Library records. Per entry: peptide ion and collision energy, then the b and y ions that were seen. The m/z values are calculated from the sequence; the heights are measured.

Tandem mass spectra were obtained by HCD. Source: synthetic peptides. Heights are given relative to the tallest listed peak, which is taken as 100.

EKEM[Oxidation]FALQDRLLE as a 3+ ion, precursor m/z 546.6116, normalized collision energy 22
148.0604 [100.00] y1
258.1448 [1.00] b2
261.1445 [31.01] y2
341.1493 [5.00] b5 2+
374.2286 [2.00] y3
376.6678 [42.99] b6 2+
387.2112 [31.01] y6 2+
433.2098 [35.01] b7 2+
443.7533 [29.00] y7 2+
479.2718 [3.00] y8 2+
497.2391 [12.00] b8 2+
530.3297 [8.00] y4
552.8060 [2.00] y9 2+
554.7526 [2.00] b9 2+
632.8032 [15.00] b10 2+
645.3566 [66.99] y5
681.2913 [8.00] b5
689.3452 [81.98] b11 2+
690.8450 [2.00] y11 2+
745.8872 [98.00] b12 2+
752.3284 [32.01] b6
754.8925 [2.00] y12 2+
773.4152 [87.01] y6
865.4124 [12.00] b7
886.4993 [37.01] y7
957.5364 [3.00] y8

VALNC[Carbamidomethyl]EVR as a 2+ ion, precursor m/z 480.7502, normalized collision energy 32
171.1128 [79.00] b2
175.1190 [20.00] y1
274.1874 [21.00] y2
284.1969 [6.00] b3
339.1554 [6.00] y5 2+
395.6974 [13.00] y6 2+
403.2299 [12.00] y3
431.2160 [4.00] y7 2+
563.2606 [39.99] y4
677.3035 [99.02] y5
790.3876 [100.00] y6
861.4247 [52.98] y7

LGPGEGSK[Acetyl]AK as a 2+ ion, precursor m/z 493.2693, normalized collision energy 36
147.1128 [6.00] y1
171.1128 [6.00] b2
218.1499 [7.00] y2
388.2554 [8.00] y3
408.2165 [81.98] y8 2+
436.7273 [7.00] y9 2+
475.2875 [8.00] y4
532.3090 [46.00] y5
598.2831 [2.00] b7
661.3515 [24.00] y6
718.3730 [100.00] y7
815.4258 [12.00] y8
872.4472 [18.01] y9